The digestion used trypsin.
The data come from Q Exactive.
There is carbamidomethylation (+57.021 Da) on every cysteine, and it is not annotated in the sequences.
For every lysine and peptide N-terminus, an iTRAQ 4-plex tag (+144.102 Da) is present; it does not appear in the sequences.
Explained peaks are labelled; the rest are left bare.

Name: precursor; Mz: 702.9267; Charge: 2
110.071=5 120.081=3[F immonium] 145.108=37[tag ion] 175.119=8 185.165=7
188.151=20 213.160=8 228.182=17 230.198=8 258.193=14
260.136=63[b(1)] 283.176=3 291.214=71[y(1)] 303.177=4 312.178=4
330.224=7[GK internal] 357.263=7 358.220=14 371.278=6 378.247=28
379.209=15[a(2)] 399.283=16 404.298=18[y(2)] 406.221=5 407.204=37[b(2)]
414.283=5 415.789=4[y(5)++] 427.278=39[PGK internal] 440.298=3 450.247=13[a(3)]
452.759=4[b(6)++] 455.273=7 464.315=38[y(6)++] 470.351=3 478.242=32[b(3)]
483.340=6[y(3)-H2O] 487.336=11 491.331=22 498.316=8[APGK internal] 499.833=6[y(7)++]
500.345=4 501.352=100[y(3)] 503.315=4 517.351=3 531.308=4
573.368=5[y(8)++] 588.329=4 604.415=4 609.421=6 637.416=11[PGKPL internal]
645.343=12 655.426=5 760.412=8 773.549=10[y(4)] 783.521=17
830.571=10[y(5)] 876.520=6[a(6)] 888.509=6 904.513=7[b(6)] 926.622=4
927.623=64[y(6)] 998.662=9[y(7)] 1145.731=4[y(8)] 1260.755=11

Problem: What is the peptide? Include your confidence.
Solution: DFAPGKPLK
Match confidence: fairly high, 90%

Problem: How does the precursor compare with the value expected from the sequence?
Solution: -8.1 ppm, based on a calculated m/z of 702.9324.